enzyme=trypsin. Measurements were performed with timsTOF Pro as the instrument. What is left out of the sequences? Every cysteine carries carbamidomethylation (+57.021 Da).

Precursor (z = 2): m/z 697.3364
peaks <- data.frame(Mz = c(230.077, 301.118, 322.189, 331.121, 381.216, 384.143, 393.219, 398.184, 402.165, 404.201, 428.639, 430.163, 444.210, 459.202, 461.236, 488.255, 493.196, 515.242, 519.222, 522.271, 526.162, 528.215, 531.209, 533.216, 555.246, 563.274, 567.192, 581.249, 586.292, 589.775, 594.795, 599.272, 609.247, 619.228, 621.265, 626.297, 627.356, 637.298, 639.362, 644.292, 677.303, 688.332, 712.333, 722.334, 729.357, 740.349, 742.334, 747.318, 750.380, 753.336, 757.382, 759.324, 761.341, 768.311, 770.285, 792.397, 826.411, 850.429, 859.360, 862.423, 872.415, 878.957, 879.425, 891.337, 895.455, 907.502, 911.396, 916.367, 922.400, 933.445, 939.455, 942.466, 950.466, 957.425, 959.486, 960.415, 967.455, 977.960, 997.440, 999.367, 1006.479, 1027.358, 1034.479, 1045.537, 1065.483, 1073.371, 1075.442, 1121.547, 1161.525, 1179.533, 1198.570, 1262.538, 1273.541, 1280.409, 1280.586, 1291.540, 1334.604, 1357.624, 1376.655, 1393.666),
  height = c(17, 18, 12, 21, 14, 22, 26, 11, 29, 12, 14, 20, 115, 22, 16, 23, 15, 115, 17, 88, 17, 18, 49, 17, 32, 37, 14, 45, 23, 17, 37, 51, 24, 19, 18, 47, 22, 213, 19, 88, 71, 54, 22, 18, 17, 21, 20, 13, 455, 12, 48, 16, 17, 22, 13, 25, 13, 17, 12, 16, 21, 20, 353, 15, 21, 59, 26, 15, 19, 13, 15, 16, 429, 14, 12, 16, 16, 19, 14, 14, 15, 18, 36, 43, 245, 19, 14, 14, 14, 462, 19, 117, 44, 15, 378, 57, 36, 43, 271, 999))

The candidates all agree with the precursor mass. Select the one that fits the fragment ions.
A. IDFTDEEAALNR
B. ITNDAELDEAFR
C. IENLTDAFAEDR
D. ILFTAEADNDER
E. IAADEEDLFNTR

B, ITNDAELDEAFR. The b and y ions that match come to 1 for A, 15 for B, 3 for C, 1 for D and 1 for E.

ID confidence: 0.99
Assigned peaks: 322.189 y2 | 393.219 y3 | 522.271 y4 | 637.298 y5 | 750.380 y6 | 879.425 y7 | 950.466 y8 | 1065.483 y9 | 1179.533 y10 | 1280.586 y11 | 444.210 b4 | 515.242 b5 | 644.292 b6 | 757.382 b7 | 872.415 b8 | 933.445 y8-17 | 1161.525 y10-18 | 740.349 b7-17 | 688.332 p-18^2 | 1393.666 p | 230.077 int(ND) | 301.118 int(NDA) | 402.165 int(TNDA)